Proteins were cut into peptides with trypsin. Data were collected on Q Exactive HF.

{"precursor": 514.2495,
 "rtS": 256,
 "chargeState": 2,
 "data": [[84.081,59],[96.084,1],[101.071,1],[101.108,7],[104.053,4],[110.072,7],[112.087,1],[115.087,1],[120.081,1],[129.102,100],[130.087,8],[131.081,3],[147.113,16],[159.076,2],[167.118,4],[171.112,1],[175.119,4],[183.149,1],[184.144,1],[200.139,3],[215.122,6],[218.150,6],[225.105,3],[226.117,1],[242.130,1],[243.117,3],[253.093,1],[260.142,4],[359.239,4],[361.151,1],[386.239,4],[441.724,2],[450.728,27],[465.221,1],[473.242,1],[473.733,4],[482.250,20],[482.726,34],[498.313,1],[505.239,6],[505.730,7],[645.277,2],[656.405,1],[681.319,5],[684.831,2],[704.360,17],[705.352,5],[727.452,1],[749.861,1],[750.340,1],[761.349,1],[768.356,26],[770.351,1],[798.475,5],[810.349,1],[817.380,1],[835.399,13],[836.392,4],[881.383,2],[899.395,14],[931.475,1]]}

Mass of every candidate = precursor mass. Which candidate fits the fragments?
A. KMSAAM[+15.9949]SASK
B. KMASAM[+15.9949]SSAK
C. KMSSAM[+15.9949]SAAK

KMSSAM[+15.9949]SAAK, labeled C. Count of matched b and y ions: 6 for A, 7 for B and 9 for C.

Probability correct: 99%
What each peak is: 147.11 y1 +K; 218.15 y2 +A; 681.32 y7; 768.36 y8 +S; 899.40 y9 +M; 260.14 b2 +KM; 505.24 b5 +SSA; 810.35 b8 +M[+15.9949]SA; 881.38 b9 +A; 129.10 y1-H2O; 130.09 y1-NH3; 200.14 y2-H2O; 704.36 y8-CH4SO; 750.34 y8-H2O; 835.40 y9-CH4SO; 242.13 b2-H2O; 243.12 b2-NH3; 361.15 b7-H2O^2; 101.11 a1; 482.25 p-CH4SO^2; 505.73 p-NH3^2; 84.08 imm. K-NH3; 104.05 imm. M